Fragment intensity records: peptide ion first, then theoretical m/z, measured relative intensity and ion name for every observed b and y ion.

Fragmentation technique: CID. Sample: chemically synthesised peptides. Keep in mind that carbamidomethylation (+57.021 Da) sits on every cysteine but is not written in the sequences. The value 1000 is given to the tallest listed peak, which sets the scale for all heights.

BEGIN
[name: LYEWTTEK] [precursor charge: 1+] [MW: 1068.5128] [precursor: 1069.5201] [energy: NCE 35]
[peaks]
377.203   270 <y3>
406.197   130 <b3>
478.251   490 <y4>
592.277   130 <b4>
664.330   1000 <y5>
693.324   150 <b5>
793.373   530 <y6>
794.372   140 <b6>
923.415   240 <b7>
956.436   140 <y7>
END

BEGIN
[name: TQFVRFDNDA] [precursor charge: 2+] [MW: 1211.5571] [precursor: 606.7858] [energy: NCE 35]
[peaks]
205.082   20 <y2>
230.114   310 <b2>
319.125   30 <y3>
377.182   150 <b3>
434.152   30 <y4>
447.727   10 <b7(2+)>
476.250   90 <b4>
492.233   40 <y8(2+)>
504.749   50 <b8(2+)>
556.262   20 <y9(2+)>
562.262   1000 <b9(2+)>
581.220   140 <y5>
632.352   170 <b5>
737.321   250 <y6>
779.420   100 <b6>
836.390   200 <y7>
894.447   250 <b7>
983.458   860 <y8>
1008.490   80 <b8>
END

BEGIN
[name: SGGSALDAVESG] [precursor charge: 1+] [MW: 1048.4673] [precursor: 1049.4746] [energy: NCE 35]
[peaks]
462.219   10 <y5>
473.235   40 <b6>
577.246   30 <y6>
588.262   120 <b7>
659.299   220 <b8>
690.330   60 <y7>
758.368   820 <b9>
761.368   30 <y8>
848.400   10 <y9>
887.411   780 <b10>
905.421   30 <y10>
974.443   1000 <b11>
END